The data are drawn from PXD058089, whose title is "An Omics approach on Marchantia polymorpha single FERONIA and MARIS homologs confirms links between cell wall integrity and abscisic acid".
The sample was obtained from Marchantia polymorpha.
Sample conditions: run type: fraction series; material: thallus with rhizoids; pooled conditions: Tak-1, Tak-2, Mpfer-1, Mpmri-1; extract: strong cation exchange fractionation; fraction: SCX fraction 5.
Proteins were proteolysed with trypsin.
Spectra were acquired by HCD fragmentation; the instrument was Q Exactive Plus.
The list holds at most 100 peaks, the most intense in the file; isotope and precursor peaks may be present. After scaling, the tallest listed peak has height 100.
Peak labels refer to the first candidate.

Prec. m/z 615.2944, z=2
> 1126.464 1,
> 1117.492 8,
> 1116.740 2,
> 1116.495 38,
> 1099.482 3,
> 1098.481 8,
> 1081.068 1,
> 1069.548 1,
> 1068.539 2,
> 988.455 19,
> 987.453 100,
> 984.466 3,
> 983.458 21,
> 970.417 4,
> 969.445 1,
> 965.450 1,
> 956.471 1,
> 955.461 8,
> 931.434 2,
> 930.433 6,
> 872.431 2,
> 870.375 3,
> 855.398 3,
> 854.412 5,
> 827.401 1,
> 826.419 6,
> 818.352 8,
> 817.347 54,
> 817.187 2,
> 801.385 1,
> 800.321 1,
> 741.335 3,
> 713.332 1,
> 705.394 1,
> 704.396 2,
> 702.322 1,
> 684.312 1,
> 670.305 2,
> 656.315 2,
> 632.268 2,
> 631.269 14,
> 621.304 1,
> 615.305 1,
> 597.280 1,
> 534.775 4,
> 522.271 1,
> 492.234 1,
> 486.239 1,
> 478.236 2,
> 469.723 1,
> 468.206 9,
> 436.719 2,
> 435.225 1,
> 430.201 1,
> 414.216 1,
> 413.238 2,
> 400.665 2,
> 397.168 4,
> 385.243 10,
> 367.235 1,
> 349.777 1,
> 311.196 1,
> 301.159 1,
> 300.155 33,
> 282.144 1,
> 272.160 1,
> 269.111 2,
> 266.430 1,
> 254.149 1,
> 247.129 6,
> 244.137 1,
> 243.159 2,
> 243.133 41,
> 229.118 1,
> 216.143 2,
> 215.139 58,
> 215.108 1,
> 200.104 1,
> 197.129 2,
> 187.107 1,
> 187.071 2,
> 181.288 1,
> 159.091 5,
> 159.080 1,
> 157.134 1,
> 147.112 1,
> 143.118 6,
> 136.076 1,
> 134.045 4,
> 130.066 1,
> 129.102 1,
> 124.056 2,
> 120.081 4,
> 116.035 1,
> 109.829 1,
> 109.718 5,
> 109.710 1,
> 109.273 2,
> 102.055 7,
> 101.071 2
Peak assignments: no assignments
Candidates, best first: none found
Observed mass: 1228.574 Da